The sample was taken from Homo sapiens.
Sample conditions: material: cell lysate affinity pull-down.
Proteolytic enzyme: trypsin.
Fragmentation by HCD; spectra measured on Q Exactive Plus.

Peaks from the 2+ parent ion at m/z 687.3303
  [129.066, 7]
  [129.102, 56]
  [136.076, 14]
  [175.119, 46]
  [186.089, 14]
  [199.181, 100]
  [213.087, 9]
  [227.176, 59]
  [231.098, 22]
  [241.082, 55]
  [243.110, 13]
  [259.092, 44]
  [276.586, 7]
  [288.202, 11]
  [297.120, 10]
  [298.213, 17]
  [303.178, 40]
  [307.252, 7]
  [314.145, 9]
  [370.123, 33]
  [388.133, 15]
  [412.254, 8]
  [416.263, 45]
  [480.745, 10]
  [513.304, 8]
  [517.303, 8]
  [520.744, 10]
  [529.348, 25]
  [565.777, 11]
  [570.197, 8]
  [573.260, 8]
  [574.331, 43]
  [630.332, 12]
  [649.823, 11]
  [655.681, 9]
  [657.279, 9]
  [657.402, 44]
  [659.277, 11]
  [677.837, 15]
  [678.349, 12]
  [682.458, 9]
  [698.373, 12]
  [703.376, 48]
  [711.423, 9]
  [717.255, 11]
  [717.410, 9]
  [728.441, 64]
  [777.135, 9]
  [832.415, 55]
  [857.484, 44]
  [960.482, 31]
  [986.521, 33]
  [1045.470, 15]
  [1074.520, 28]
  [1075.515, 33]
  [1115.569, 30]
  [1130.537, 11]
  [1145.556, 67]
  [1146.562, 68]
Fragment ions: y1 +R = 175.119, y2 +Q = 303.178, y3 +I = 416.263, y4 +I = 529.348, y5 +Q = 657.402, y6 +A = 728.441, y7 +E = 857.484, y8 +E = 986.521, y9 +E = 1115.569, b2 +EE = 259.092, b3 +E = 388.133, b6 +EEA = 717.255, y6-NH3 = 711.423, b2-H2O = 241.082, b3-H2O = 370.123, a2 = 231.098
Best hit: EEEEEAQIIQR (99%)
PTMs: none; Theoretical neutral mass: 1372.6470 Da; Mass error: -0.7 ppm; Bonds covered: 9 of 10; From protein: Something about silencing protein 10 (UTP3, Q9NQZ2); Position in protein: 160-170; Species: Homo sapiens; Measured neutral mass: 1372.646 Da; Order not fixed by the main ion series: none